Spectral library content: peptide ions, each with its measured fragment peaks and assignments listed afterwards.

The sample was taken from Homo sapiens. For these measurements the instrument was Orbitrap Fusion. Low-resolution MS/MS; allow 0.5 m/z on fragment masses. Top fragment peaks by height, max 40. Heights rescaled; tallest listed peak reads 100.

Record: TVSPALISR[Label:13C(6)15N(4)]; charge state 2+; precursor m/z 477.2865
101.07 9
120.08 7
128.08 6
129.07 7
137.06 8
141.10 11
155.10 5
156.99 9
169.04 18
173.07 100 a2
174.07 9
183.09 6 b2-H2O
185.09 23 y1
201.11 29 b2
252.15 7
254.06 4 y2-H2O
256.07 10
272.11 5 y2
282.16 7
288.10 4 b3
333.79 19 y6 2+
367.16 4
369.14 8
385.20 14 y3 or b4
405.25 6
498.32 20 y4
499.29 5 y4 13C
569.30 26 y5 or b6
570.26 8
611.33 5
666.31 38 y6
667.37 11 y6 13C
672.36 11
723.36 5
735.41 8 y7-H2O
740.27 8
741.28 4
752.37 4 b8-NH3
753.40 66 y7
754.40 23 y7 13C
P(correct): 0.99

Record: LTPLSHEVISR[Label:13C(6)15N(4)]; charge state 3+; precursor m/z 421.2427
125.12 21
137.16 29
142.13 72
152.11 36
155.11 24
157.11 53
159.07 30
169.10 16
170.06 18
183.14 83
185.11 60 y1
187.15 80 a2
197.13 20 b2-H2O
201.08 17
204.19 22
211.12 27
215.17 37 b2
225.07 41
243.15 23 y4 2+
254.11 18 y2-H2O
267.07 21
272.17 29 y2
354.14 22
366.23 17
375.75 78 y6 2+
385.19 36 y3
415.21 25 parent-H2O 3+
419.23 37 y7 2+
475.88 20 y8 2+
484.26 69 y4
524.45 20 y9 2+
544.22 21
595.29 17 y5-H2O
613.35 100 y5
614.30 27 y5 13C
657.32 27
750.40 35 y6
837.39 90 y7
838.37 35 y7 13C
950.48 28 y8
P(correct): 0.99

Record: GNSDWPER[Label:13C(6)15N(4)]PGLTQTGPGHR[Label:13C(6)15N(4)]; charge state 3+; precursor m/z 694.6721
159.07 23 immonium W
172.07 15 b2
185.11 16 y1
242.12 12 b3-NH3
243.15 5
259.06 5 b3
339.13 8
355.27 6
356.18 15 b4-H2O
357.11 6
374.12 6 b4
393.23 7
427.29 7
469.25 5
476.23 6 y4
498.20 5
515.23 6 y5-H2O
533.24 10 y5
560.24 6 b5
634.30 11 y6
648.98 12 y12 2+
673.29 8
679.42 7
713.39 8 y13 2+
743.56 5
752.73 15
753.46 13
761.79 100 y14 2+
762.50 95
845.73 9
846.51 11
855.05 64 y15 2+
855.94 12
863.37 7 y8
912.56 15 y16 2+
913.53 5
955.78 14 y17 2+
956.52 9
1130.55 19 y11
1131.57 8 y11 13C
P(correct): 0.99